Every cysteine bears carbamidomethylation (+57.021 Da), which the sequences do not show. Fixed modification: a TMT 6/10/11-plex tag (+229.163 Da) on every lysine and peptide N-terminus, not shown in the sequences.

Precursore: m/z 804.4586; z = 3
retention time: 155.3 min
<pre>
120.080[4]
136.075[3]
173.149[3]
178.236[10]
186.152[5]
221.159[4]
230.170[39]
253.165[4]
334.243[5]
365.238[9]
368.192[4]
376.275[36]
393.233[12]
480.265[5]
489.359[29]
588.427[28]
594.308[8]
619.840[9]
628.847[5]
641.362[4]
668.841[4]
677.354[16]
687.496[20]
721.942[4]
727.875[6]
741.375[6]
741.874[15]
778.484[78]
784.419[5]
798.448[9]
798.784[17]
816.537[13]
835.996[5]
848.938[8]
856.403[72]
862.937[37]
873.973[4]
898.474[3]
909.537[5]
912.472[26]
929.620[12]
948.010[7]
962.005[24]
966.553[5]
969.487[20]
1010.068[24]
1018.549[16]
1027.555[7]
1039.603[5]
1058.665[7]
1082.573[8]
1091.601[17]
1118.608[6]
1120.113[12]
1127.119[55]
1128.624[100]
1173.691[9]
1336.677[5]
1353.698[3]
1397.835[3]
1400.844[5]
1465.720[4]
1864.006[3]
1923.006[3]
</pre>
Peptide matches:
#1 YSNFDILRDELEVVLK: 0.99
PTMs: only the fixed ones
Elemental formula: C105[13C]8H181N23[15N]2O32
Theoretical neutral mass: 2410.3514 Da
Precursor error: +1.1 ppm
Explained intensity: 69%
Cleavages seen: 15 of 15
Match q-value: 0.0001
From protein: Neprilysin (MME, A0ABI7WS94)
Protein positions: 103-118
Organism: Felis catus
Neutral mass: 2410.354 Da
Residues whose order the peaks leave open: none
Assignments: 120.080 is F immonium, 136.075 is Y immonium, 230.170 is cleaved tag, 365.238 is a1, 376.275 is y1, 393.233 is b1, 480.265 is b2, 489.359 is y2, 588.427 is y3, 594.308 is b3, 619.840 is b8²⁺, 668.841 is b9-NH3²⁺, 677.354 is b9²⁺, 687.496 is y4, 721.942 is y10²⁺, 741.375 is b4, 741.874 is b10²⁺, 778.484 is y11²⁺, 798.448 is p-H2O³⁺, 798.784 is p-NH3³⁺, 816.537 is y5, 835.996 is y12²⁺, 856.403 is b5, 862.937 is b12²⁺, 909.537 is y13²⁺, 912.472 is b13²⁺, 929.620 is y6, 962.005 is b14²⁺, 966.553 is y14²⁺, 969.487 is b6, 1010.068 is y15²⁺, 1018.549 is b15²⁺, 1058.665 is y7, 1082.573 is b7, 1173.691 is y8, 1336.677 is b9-NH3, 1353.698 is b9, 1465.720 is b10-NH3, 1923.006 is b14

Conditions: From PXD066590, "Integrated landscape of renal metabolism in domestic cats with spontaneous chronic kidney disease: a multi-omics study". The sample was prepared from Felis catus. Digestion was done with trypsin. Acquired on Orbitrap Fusion Lumos.